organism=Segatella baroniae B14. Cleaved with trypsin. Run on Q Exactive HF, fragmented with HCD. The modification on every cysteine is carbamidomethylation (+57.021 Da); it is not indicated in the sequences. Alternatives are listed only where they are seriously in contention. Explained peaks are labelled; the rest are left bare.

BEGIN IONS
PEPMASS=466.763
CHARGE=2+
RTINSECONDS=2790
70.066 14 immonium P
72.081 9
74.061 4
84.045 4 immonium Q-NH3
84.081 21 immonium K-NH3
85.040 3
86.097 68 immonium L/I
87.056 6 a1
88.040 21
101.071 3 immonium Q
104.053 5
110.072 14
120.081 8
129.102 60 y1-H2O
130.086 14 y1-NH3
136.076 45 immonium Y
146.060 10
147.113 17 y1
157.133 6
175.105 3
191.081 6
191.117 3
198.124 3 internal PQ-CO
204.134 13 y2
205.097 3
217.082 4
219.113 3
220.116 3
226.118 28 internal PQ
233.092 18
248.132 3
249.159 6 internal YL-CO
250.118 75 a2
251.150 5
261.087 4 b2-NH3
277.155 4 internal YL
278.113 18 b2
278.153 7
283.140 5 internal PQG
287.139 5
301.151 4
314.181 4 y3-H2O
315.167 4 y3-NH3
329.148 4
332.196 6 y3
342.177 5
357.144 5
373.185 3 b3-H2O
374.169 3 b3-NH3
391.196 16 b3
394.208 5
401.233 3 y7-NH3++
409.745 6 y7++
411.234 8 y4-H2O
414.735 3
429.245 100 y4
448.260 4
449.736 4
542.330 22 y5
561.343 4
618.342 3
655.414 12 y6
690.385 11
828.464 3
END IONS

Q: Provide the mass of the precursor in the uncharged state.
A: 931.511 Da, calculated as (m/z − 1.00728) × 2.

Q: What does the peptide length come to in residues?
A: Its length is 8 residues.

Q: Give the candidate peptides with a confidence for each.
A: NYLIPQGK
P(correct): 99%
Other possibilities: none close

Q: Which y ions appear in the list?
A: y1, y2, y3, y4, y5, y6 and y7.

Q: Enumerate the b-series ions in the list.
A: b2 and b3.

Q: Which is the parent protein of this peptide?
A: Large ribosomal subunit protein bL9 (rplI, D8DYP3), residues 28 to 35.